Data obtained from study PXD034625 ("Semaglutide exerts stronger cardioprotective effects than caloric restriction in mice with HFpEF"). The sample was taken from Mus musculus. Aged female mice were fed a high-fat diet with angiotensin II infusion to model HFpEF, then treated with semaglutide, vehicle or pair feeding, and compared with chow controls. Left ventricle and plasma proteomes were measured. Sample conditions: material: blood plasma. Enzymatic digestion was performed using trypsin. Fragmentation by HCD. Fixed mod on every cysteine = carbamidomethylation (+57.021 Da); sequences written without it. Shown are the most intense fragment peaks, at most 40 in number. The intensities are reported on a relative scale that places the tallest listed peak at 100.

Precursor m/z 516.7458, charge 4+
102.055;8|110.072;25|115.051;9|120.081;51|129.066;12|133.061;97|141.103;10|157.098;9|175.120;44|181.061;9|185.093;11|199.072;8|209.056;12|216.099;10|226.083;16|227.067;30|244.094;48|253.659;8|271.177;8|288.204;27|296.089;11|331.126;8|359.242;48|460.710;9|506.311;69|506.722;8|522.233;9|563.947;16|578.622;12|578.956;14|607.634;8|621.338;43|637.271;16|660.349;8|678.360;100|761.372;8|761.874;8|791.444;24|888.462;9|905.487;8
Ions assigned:
110.072,imm H
120.081,imm F
157.098,internal SP-28
175.120,y1
185.093,internal SP
216.099,a2
226.083,b2-18
227.067,b2-17
244.094,b2
253.659,y4(2+)
271.177,y2-17
288.204,y2
331.126,b3
359.242,y3
506.311,y4
578.622,y16(3+)
578.956,y16(3+) M+1
607.634,y17(3+)
621.338,y5
637.271,b12(2+)
660.349,y6-18
678.360,y6
791.444,y7
888.462,y8-17
905.487,y8
Top candidate: DQSPASHEIATNLGDFALR with a sodium ion in place of a proton (+21.982 Da) (unlocalised) [low, 45%]; alternatively DQSPASHEIATNLGDFAIR plus a sodium ion in place of a proton (+21.982 Da), site not determined [low, 45%]
I/L variants: identical fragment masses.
Observed mass: 2062.954 Da